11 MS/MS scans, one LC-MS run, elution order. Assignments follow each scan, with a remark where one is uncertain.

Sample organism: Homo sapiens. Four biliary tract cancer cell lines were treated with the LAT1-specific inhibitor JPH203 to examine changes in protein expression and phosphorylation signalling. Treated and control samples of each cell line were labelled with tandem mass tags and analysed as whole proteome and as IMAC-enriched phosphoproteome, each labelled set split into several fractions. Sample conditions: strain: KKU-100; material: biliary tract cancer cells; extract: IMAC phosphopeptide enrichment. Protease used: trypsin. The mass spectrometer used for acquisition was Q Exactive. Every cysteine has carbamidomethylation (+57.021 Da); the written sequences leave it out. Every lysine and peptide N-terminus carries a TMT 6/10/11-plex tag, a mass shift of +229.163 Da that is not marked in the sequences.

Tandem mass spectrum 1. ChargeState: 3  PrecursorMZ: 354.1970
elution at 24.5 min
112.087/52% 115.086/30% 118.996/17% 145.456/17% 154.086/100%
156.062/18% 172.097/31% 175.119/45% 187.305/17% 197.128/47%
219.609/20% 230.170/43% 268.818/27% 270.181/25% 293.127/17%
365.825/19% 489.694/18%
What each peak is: -
Hits: no confident match

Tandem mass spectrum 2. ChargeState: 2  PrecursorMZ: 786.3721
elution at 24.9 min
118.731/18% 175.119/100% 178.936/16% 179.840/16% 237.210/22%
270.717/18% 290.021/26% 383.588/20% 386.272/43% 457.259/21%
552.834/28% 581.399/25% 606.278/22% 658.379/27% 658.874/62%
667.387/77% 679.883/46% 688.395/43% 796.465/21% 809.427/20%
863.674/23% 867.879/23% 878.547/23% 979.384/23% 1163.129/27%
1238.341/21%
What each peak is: -
Hits: none found

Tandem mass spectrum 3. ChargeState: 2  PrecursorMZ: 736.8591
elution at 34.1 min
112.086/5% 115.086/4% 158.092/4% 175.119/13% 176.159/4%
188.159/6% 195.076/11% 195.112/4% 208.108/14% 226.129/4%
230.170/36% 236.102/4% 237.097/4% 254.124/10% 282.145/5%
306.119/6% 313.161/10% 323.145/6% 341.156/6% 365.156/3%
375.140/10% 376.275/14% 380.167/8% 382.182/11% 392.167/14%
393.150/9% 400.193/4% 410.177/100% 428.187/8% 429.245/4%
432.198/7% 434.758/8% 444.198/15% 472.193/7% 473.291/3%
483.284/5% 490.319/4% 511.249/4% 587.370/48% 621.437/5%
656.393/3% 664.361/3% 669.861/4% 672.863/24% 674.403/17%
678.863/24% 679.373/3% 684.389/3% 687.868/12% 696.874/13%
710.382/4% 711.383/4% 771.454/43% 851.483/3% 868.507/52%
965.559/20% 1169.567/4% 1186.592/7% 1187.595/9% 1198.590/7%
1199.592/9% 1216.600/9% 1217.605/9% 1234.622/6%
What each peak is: -
Hits: no reliable match

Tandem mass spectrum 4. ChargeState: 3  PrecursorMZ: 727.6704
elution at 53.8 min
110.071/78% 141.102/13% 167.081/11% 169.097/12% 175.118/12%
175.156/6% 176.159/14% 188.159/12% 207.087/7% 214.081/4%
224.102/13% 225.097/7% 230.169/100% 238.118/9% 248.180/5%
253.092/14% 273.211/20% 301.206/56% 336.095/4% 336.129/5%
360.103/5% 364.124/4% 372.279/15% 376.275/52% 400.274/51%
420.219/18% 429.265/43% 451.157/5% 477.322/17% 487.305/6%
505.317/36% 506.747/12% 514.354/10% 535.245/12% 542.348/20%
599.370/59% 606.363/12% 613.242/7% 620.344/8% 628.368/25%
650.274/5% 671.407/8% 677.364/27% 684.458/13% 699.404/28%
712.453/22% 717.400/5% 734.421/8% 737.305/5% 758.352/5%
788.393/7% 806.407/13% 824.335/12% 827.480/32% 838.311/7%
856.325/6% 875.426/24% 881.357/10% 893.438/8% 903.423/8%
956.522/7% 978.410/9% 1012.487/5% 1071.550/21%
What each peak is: -
Hits: unidentified

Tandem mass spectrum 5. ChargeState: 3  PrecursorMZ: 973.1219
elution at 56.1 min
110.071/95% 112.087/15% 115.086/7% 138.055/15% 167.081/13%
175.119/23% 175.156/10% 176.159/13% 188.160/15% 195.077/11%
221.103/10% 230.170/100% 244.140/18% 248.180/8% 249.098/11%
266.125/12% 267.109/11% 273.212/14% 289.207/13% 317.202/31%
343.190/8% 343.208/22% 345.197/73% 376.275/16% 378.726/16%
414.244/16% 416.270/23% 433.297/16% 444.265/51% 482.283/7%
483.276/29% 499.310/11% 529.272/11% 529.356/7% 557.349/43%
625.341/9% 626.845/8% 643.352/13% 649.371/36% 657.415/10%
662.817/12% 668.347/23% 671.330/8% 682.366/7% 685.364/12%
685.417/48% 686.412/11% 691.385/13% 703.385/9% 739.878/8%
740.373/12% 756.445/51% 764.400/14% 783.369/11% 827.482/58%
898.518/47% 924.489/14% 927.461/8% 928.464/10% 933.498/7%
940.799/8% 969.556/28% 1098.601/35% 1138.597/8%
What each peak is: -
Hits: no reliable match

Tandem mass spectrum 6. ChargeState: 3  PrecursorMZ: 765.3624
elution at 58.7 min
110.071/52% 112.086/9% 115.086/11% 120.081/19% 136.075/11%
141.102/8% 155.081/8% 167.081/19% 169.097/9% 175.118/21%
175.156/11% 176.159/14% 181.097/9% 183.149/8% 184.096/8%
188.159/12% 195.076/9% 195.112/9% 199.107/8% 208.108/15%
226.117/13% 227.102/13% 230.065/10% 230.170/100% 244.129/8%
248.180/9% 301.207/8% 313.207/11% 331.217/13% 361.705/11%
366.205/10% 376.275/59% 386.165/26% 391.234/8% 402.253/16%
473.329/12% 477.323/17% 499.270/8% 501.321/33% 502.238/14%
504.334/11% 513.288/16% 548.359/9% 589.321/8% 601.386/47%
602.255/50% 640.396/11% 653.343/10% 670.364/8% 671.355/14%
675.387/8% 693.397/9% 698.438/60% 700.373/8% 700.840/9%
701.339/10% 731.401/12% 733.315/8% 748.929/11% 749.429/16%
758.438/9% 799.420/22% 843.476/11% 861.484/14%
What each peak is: -
Hits: none found

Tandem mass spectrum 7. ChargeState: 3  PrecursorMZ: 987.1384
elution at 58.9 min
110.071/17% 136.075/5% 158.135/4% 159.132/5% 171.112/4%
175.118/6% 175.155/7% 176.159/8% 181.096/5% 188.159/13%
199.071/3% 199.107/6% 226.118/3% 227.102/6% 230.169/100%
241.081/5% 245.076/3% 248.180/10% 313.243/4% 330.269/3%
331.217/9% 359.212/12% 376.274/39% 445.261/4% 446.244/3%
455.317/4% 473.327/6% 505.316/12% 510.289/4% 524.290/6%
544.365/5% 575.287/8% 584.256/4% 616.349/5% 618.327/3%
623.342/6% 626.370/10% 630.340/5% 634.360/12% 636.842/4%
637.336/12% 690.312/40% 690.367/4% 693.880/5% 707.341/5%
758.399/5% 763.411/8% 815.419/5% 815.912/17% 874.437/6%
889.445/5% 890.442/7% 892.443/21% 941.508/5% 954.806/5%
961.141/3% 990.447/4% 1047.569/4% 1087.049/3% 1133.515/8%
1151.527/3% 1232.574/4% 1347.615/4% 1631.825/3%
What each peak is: -
Hits: none found

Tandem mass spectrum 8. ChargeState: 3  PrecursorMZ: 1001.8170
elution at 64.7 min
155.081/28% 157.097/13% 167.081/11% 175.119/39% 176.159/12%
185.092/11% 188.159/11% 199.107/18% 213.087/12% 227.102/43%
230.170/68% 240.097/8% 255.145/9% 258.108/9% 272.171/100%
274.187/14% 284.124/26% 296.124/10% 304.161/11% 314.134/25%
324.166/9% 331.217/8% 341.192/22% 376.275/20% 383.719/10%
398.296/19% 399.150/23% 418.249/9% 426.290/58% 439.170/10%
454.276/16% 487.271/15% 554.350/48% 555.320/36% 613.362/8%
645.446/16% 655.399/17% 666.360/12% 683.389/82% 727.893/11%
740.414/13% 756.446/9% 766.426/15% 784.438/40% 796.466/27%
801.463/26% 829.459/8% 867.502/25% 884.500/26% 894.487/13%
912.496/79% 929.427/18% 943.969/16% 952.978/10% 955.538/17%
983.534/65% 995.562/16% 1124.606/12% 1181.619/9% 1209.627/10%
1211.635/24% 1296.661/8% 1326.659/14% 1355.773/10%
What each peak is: -
Hits: no reliable match

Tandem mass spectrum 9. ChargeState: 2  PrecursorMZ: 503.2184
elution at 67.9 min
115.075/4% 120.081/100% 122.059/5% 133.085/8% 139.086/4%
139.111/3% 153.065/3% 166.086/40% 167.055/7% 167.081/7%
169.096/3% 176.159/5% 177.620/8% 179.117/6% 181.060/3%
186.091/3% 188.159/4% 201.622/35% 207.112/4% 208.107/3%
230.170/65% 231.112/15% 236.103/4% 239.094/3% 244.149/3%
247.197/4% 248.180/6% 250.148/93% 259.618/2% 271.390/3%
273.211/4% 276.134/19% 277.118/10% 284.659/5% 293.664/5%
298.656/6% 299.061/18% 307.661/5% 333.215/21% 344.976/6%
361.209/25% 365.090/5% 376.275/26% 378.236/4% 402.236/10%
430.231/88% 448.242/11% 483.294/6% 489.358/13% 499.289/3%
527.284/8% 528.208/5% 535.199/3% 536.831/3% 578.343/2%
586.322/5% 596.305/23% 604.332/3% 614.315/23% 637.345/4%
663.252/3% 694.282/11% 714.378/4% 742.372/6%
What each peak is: -
Hits: unidentified

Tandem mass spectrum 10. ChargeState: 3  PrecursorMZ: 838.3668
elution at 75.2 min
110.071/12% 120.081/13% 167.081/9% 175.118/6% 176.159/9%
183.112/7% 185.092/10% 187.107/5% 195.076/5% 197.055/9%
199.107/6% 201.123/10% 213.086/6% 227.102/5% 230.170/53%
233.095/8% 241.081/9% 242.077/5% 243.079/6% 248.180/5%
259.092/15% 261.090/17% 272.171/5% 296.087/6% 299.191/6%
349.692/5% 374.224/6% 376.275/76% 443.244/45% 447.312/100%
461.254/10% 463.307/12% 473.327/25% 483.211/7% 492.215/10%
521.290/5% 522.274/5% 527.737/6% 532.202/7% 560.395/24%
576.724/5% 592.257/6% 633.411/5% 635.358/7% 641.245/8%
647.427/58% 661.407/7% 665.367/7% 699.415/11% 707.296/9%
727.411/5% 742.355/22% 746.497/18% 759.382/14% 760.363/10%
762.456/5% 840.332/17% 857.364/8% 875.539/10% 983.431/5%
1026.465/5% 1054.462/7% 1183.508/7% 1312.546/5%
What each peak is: -
Hits: no confident match

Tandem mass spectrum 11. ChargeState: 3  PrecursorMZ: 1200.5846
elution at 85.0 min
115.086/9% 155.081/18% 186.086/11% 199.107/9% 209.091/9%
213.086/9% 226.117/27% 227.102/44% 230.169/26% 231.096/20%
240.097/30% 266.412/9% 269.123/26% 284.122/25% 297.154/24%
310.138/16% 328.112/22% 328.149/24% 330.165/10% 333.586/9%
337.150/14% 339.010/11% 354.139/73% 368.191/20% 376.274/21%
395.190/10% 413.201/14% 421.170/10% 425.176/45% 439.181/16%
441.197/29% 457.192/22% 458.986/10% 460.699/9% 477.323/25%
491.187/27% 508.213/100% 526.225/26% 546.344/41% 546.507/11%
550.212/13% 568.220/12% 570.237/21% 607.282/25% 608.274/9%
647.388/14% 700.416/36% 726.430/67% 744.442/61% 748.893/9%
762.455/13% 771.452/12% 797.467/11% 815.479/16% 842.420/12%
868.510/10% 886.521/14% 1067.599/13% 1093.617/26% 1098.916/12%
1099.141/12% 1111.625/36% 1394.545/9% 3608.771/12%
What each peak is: -
Hits: unassigned